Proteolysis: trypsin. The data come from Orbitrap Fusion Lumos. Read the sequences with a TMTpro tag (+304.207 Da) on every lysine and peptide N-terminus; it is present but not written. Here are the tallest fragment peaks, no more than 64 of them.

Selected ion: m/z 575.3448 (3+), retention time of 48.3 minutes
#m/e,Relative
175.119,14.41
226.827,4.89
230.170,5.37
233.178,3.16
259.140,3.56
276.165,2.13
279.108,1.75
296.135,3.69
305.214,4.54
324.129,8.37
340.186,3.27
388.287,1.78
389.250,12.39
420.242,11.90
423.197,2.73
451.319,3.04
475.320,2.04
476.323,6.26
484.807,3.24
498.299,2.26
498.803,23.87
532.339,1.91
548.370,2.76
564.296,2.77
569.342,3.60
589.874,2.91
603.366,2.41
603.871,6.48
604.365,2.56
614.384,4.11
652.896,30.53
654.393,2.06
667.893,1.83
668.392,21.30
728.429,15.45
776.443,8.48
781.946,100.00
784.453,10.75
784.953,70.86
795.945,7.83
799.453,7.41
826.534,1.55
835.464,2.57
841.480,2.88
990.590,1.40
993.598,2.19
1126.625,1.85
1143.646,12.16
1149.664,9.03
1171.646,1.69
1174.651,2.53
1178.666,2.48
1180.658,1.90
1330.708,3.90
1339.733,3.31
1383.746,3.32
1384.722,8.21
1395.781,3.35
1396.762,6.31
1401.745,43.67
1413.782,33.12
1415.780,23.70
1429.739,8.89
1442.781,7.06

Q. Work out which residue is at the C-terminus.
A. Arginine (R)

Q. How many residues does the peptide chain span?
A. 10 residues.

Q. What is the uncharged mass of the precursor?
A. 1723.013 Da, where the mass equals 3 times (m/z − 1.00728).

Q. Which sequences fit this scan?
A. DGSKPIEITR
Reliability: 99%

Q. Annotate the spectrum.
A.
ion	m/z
y1	175.119
y2-17	259.140
y2	276.165
tag ion	305.214
internal PIE	340.186
y3	389.250
b1	420.242
b4(2+)	498.803
b3	564.296
parent-18(3+)	569.342
b6(2+)	603.871
y9(2+)	652.896
b7(2+)	668.392
y6	728.429

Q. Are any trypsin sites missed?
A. None.